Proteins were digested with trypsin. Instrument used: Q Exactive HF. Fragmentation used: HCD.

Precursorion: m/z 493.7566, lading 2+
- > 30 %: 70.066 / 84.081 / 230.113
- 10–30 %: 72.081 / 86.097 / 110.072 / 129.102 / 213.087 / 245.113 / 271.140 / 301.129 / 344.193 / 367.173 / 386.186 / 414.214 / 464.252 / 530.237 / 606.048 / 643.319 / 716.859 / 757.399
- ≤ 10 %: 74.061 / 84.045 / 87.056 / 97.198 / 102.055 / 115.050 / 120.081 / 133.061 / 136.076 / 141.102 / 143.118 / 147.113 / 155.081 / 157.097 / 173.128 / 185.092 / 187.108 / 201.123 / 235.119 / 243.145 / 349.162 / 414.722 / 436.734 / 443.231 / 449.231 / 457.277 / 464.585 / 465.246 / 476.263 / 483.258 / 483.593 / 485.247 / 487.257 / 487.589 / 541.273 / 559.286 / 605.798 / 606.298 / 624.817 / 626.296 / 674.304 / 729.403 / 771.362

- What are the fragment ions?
  y1+ +N at 133.06; y2+ +P at 230.11; y3+ +H at 367.17; y4+ +Y at 530.24; y5+ +I at 643.32; y6++ +K(+114.04) at 443.23; b2+ +TK(+114.04) at 344.19; b3+ +I at 457.28; b5+ +YH at 757.40; y1-H2O+ at 115.05; y2-NH3+ at 213.09; y3-H2O+ at 349.16; y5-NH3+ at 626.30; a1+ at 74.06; a5+ at 729.40; prec-NH3++ at 485.25; internal-HP at 235.12; internal-YH at 301.13; internal-IYH at 414.21; P immonium at 70.07; L/I immonium at 86.10; N immonium at 87.06; H immonium at 110.07; Y immonium at 136.08

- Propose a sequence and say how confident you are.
  TK(+114.04)IYHPN
How sure: confident, 99%

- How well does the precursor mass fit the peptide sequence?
  The calculated value is m/z 493.7563, and the resulting error is +0.5 ppm.

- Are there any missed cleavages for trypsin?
  The peptide contains none.

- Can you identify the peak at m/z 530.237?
  m/z 530.237: y4+, the last 4 residues (YHPN), charge 1+.

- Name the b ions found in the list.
  b2, b3 and b5.